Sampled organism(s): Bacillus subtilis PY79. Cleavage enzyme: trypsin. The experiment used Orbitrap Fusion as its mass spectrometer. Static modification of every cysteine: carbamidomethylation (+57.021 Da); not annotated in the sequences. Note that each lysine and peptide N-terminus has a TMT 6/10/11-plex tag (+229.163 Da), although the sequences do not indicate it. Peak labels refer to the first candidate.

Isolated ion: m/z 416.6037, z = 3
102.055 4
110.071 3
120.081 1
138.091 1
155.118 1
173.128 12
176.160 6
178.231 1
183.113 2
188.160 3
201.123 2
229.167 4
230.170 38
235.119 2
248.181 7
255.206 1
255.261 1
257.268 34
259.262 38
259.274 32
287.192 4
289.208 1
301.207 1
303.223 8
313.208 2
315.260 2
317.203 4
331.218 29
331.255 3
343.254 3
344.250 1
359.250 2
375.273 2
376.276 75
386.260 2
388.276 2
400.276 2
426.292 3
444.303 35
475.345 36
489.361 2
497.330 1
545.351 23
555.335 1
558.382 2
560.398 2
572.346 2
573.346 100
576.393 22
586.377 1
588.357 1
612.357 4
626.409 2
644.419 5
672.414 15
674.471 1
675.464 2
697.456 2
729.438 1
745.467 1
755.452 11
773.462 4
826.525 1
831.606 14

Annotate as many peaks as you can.
376.28 [y1 +K]; 475.35 [y2 +V]; 576.39 [y3 +T]; 675.46 [y4 +V]; 331.22 [b1 +T]; 444.30 [b2 +L]; 573.35 [b3 +E]; 672.41 [b4 +V]; 773.46 [b5 +T]; 359.25 [y1-NH3]; 558.38 [y3-H2O]; 426.29 [b2-H2O]; 555.34 [b3-H2O]; 755.45 [b5-H2O]; 303.22 [a1]; 545.35 [a3]; 644.42 [a4]; 745.47 [a5]; 173.13 [internal VT-CO]; 183.11 [internal VT-H2O]; 201.12 [internal VT]; 102.06 [immonium E]; 230.17 [tag ion]

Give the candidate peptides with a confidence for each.
1) TLEVTVK (good, 95%)